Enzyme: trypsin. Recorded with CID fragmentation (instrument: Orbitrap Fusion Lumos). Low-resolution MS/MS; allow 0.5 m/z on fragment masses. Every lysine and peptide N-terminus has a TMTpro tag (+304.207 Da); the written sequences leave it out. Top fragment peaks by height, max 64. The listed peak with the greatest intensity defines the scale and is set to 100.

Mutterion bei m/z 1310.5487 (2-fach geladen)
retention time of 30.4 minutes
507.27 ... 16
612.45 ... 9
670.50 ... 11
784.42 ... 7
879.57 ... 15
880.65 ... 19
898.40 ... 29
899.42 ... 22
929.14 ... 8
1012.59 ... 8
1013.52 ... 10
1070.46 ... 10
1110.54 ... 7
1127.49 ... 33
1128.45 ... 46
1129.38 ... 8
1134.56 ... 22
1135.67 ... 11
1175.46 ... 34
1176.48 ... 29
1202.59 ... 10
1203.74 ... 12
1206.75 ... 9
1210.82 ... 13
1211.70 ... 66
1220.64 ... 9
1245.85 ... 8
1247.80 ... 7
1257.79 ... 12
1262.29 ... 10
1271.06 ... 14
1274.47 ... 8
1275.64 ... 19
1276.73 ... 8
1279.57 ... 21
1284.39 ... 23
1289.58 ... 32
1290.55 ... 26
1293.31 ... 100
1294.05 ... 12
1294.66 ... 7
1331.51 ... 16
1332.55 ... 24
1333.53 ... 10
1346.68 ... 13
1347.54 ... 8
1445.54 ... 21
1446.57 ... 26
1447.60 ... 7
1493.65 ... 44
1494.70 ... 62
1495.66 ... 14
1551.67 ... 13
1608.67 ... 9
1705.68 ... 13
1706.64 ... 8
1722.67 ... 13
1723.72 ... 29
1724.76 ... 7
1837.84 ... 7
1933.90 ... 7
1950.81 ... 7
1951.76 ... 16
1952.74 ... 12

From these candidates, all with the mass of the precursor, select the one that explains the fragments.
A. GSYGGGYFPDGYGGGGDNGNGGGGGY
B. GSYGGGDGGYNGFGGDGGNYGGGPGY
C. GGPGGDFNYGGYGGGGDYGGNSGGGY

Option: B; peptide: GSYGGGDGGYNGFGGDGGNYGGGPGY.

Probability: 99%
Annotation: {"b13": 1493.65, "b10": 1175.46, "y13": 1127.49, "b11": 1289.58, "b10 13C": 1176.48, "y10 or b7": 898.40, "b11 13C": 1290.55, "y16": 1445.54, "y15": 1331.51, "y22": 1951.76, "y6": 507.27, "b16-NH3 or y19-NH3": 1705.68, "b12": 1346.68, "y19": 1722.67, "y22 13C": 1952.74, "y11": 1013.52, "y12": 1070.46, "b3": 612.45, "y17": 1608.67, "y14": 1274.47, "b9": 1012.59, "b12 13C": 1347.54, "y20": 1837.84, "y13-NH3": 1110.54, "b19": 1950.81, "y8": 784.42}